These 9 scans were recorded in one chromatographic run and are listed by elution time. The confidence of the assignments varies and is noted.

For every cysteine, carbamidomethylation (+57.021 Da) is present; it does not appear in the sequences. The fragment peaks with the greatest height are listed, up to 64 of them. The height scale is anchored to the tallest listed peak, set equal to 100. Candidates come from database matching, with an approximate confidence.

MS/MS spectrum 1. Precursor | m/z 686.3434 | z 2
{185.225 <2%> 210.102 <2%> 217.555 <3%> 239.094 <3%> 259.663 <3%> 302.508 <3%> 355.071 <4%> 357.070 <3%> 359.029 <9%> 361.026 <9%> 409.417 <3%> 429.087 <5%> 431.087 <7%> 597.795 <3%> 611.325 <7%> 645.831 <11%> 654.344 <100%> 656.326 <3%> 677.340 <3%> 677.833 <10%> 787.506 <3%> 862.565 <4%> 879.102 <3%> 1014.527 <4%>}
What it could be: no reliable match

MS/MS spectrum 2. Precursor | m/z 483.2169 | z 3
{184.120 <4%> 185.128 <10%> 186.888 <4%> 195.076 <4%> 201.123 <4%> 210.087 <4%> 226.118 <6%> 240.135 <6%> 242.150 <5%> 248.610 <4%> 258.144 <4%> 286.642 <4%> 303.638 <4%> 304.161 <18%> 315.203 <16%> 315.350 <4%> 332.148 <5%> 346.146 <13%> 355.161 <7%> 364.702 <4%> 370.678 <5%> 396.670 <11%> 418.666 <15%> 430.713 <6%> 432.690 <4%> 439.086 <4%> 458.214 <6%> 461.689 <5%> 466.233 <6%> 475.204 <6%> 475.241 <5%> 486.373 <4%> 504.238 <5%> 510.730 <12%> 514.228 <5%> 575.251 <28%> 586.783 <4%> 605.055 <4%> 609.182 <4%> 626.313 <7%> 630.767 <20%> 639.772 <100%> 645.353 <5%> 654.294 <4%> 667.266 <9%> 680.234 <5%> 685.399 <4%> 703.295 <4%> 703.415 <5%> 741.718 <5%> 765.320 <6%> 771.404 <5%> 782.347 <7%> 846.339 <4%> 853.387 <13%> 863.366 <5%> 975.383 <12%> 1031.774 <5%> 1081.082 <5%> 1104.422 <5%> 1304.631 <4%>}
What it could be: no reliable match

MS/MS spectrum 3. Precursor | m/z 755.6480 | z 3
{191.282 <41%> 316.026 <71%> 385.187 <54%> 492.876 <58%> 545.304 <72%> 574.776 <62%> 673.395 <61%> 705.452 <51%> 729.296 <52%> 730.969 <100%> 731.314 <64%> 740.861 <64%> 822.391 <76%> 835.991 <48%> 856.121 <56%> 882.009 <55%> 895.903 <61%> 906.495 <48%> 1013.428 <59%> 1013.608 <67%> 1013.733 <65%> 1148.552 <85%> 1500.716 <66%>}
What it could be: unidentified

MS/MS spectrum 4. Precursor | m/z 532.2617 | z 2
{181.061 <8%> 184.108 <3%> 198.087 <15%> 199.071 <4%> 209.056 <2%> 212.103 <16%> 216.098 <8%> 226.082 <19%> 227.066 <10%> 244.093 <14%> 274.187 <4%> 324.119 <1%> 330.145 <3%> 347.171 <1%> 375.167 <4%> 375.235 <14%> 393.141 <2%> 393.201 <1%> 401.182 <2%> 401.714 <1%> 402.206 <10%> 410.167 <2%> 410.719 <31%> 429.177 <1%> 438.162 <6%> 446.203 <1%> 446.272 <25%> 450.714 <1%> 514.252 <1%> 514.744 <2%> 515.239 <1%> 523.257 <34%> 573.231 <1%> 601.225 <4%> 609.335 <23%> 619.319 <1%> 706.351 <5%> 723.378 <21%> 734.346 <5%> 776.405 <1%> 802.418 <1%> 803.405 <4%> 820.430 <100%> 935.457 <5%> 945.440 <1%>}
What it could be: unassigned

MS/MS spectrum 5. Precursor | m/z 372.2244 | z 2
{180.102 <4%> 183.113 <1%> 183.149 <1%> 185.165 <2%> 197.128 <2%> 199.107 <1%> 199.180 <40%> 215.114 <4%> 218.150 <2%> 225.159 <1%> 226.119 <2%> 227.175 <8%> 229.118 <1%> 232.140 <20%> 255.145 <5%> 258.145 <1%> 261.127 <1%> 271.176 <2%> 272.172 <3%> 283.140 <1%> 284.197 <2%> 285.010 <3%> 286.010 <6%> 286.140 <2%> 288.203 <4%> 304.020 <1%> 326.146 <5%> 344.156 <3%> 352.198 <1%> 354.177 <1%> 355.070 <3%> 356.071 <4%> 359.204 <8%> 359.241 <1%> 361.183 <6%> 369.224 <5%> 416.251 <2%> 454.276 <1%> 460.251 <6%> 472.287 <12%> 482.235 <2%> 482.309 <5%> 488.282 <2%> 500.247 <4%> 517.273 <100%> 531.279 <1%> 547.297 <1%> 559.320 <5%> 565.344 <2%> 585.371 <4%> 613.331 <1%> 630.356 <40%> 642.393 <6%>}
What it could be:
1) ILGVEGR (85%)
2) other (15%)
From protein: Lon protease homolog 2, peroxisomal (CTHT_0033370, G0S5R7)
Annotation: 199.180 a2; 215.114 y2-NH3; 227.175 b2; 229.118 internal VE; 232.140 y2; 284.197 b3; 286.140 internal GVE; 344.156 y3-NH3; 361.183 y3; 460.251 y4; 500.247 y5-NH3; 517.273 y5; 613.331 y6-NH3; 630.356 y6

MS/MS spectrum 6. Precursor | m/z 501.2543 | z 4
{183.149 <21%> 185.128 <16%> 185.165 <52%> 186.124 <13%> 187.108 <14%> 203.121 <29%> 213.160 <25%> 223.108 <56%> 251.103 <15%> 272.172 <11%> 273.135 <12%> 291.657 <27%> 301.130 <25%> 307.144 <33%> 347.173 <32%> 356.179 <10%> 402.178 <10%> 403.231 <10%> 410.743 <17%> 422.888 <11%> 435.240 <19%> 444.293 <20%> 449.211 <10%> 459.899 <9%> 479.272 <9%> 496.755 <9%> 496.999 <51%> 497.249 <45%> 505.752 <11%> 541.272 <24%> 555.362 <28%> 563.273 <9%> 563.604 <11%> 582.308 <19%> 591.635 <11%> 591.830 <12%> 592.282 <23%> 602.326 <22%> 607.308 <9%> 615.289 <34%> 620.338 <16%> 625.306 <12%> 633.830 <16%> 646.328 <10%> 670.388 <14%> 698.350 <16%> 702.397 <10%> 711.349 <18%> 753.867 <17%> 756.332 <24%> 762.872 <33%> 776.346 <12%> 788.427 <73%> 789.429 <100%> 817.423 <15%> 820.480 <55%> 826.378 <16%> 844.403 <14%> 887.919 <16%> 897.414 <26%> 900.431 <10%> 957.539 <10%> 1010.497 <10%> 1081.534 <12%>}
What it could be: unassigned

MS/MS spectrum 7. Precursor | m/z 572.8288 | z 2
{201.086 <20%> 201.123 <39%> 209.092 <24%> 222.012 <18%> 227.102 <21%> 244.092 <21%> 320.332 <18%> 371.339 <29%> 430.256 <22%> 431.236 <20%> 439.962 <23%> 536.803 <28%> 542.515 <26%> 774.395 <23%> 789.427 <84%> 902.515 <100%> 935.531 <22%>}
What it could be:
1) NKLADAIMIR (60%)
2) other (40%)
Annotation: 789.427 y7; 902.515 y8

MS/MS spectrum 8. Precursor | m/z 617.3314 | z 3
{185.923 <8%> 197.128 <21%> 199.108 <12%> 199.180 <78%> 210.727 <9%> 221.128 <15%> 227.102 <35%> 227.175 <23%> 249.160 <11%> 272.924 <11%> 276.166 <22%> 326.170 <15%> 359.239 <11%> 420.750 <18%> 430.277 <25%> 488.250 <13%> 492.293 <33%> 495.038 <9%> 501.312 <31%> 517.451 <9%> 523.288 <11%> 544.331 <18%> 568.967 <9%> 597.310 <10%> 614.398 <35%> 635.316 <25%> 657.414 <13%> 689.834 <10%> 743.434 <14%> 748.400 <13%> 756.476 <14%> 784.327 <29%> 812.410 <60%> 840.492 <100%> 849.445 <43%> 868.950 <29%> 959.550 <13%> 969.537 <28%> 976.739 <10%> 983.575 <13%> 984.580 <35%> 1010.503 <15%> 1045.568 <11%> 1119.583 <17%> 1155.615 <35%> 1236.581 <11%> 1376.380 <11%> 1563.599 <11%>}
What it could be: unassigned

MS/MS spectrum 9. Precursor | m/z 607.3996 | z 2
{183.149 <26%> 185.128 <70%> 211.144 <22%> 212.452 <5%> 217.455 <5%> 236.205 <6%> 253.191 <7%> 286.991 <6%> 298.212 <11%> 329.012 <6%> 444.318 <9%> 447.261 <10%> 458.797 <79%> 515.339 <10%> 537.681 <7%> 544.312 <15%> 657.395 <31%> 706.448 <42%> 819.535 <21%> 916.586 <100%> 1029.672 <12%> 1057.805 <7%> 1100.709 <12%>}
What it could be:
1) IALPIVYAILK (98%)
From protein: Serine/threonine-protein kinase TOR (CTHT_0046380, G0S9M0)
Annotation: 183.149 internal LP-CO; 185.128 b2; 211.144 internal LP; 298.212 b3; 444.318 y4; 447.261 internal IVYA; 458.797 y8(2+); 515.339 y9(2+); 544.312 internal PIVYA; 657.395 internal PIVYAI; 706.448 y6; 819.535 y7; 916.586 y8; 1029.672 y9; 1100.709 y10

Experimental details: The sample is from Thermochaetoides thermophila. The proteins had been digested by trypsin. Fragmentation: HCD; instrument: Orbitrap Fusion Lumos.